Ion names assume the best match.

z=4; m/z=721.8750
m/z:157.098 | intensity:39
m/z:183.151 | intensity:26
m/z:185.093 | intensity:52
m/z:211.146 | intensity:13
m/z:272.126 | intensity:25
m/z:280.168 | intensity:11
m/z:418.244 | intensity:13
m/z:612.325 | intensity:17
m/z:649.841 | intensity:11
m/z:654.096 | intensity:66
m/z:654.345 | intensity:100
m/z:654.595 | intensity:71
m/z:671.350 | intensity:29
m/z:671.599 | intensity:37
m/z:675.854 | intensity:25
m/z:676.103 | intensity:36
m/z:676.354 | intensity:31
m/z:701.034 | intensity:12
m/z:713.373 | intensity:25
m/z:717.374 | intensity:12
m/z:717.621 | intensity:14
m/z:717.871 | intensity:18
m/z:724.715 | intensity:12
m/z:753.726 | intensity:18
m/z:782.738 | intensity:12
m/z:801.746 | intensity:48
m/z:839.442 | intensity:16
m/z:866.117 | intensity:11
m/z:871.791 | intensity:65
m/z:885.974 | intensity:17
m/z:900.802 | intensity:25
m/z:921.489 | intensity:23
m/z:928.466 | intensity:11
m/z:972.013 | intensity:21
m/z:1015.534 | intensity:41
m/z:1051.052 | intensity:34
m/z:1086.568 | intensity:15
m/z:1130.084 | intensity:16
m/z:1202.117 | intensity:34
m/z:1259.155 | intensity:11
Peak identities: 418.244 (y(4)), 612.325 (y(6)), 713.373 (y(7)), 928.466 (y(9)), 885.974 (y(16)²⁺), 921.489 (y(17)²⁺), 972.013 (y(18)²⁺), 1015.534 (y(19)²⁺), 1051.052 (y(20)²⁺), 701.034 (y(20)³⁺), 724.715 (y(21)³⁺), 1130.084 (y(22)²⁺), 753.726 (y(22)³⁺), 782.738 (y(23)³⁺), 1202.117 (y(24)²⁺), 801.746 (y(24)³⁺), 839.442 (y(25)³⁺), 871.791 (y(26)³⁺), 654.096 (y(26)⁴⁺), 900.802 (y(27)³⁺), 675.854 (y(27)⁴⁺), 185.093 (b(2)), 272.126 (b(3)), 1086.568 (b(22)²⁺), 157.098 (a(2)), 717.374 (precursor-H2O⁴⁺), 717.621 (precursor-NH3⁴⁺), 183.151 (internal PL-CO), 211.146 (internal PL), 654.345 (y(26)⁴⁺ isotope), 654.595 (y(26)⁴⁺ 2nd isotope), 676.103 (y(27)⁴⁺ isotope), 676.354 (y(27)⁴⁺ 2nd isotope), 717.871 (precursor-NH3⁴⁺ isotope)
Rank 1: SPSPLGSSAASTALERPSFLSQTGHGVSR (prob. 99%)
PTMs: none | Formula: C122H198N38O43 | Calculated monoisotopic mass: 2883.4475 Da | Mass error: +8.1 ppm | Protein match: F-BAR domain only protein 1 (FCHO1, O14526) | Protein positions: 585-613 | Protein's organism: Homo sapiens | Residues the ladder does not order: S1-P2, L14-L20, S21-Q22, G24-H25, G26-R29

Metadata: Origin (species): Homo sapiens. These are HCD spectra.